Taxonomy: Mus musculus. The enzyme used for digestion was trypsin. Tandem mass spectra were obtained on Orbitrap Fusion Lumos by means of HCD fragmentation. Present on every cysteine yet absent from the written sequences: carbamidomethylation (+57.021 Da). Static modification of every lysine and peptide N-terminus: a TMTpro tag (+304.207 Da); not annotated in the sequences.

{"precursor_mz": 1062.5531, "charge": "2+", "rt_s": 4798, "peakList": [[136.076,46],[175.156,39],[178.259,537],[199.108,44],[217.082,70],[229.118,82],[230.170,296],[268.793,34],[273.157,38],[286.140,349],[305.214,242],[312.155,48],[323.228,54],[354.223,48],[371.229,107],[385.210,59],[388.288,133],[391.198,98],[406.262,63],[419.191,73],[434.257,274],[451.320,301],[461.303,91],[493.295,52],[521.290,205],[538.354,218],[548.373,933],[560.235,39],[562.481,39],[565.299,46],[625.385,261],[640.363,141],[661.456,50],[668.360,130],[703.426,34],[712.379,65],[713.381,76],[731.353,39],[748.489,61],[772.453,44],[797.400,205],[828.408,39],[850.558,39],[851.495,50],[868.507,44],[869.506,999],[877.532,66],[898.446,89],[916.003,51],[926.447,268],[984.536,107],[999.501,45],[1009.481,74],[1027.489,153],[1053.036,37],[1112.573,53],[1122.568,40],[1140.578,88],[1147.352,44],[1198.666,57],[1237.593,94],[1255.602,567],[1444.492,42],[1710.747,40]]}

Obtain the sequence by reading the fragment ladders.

For precursor m/z 1062.5531 and charge 2+: neutral mass 2123.092 Da.

y fragments, read from the C-terminus, starting with one water and one proton (19.018):
y1 451.320: +432.302 = K(+304.21)
y2 538.354: +87.034 = S
y3 625.385: +87.031 = S
y4 772.453: +147.068 = F
y5 869.506: +97.053 = P
y6 984.536: +115.030 = D
y8 1198.666: +214.130 = a gap (could be L/I + T, in either order)
From: last y ion; to: whole peptide (MH+); difference: 925.43 = a stretch that the mass alone does not identify

b ions, from the N-terminus, starting at a proton (1.007):
b1 434.257: +433.250 = E with the terminal +304.21
b2 521.290: +87.033 = S
b3 668.360: +147.070 = F
b4 797.400: +129.040 = E
b5 926.447: +129.047 = E
b6 1027.489: +101.042 = T
b7 1140.578: +113.089 = L/I
b8 1255.602: +115.024 = D

The match is the peptide ESFEETLDPFSSK. Its calculated mass is 2123.092 Da. Caveat: nothing in these steps tells L from I.

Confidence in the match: 99%
Peaks accounted for:
y1: 451.320
y2: 538.354
y3: 625.385
y4: 772.453
y5: 869.506
y6: 984.536
y8: 1198.666
b1: 434.257
b2: 521.290
b3: 668.360
b4: 797.400
b5: 926.447
b6: 1027.489
b7: 1140.578
b8: 1255.602
y5-H2O: 851.495
b6-H2O: 1009.481
b7-H2O: 1122.568
b8-H2O: 1237.593
a1: 406.262
a2: 493.295
a3: 640.363
a5: 898.446
a6: 999.501
internal LD: 229.118
internal PFSS: 419.191
tag ion: 305.214